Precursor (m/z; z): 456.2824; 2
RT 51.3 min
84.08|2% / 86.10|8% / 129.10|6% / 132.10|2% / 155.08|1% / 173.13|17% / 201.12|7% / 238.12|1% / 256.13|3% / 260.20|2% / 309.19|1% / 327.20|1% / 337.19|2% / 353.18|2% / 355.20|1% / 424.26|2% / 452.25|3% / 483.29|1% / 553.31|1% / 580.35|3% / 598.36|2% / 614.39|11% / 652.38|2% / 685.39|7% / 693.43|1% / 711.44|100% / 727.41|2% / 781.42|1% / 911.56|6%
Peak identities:
132.10  y1 +L
260.20  y2 +K
614.39  y6
711.44  y7 +P
201.12  b2 +SL
452.25  b5 +PPG
693.43  y7-18
173.13  a2
424.26  a5
911.56  precursor
155.08  int. PG
238.12  int. PGT-18
256.13  int. PGT
353.18  int. PPGT
355.20  int. PGTV
483.29  int. PGTVK
580.35  int. PPGTVK
84.08  imm K-17
86.10  imm L/I
Putative IDs: {"SLPPGTVKL": 0.95}
Elemental formula: C42H74N10O12
Theoretical neutral mass: 910.5488 Da
Precursor mass error: +1.6 ppm
Explained intensity: 87%
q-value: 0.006
From protein: Exportin-6 (XPO6, Q96QU8)
Measured neutral mass: 910.550 Da
Residues the ladder does not order: S1-L2, P4-G5, T6-V7

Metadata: Sample from Homo sapiens. The sample: run type: fraction series; strain: SK-N-MC expressing HLA-A*02:01; material: cells; health: Ewing sarcoma; treatment: untreated; extract: HLA class I peptides (bb7.2 immunoprecipitation); fraction: 8. Keep in mind that nobody digested this sample with a protease before measuring it. The spectra were recorded on Orbitrap Fusion.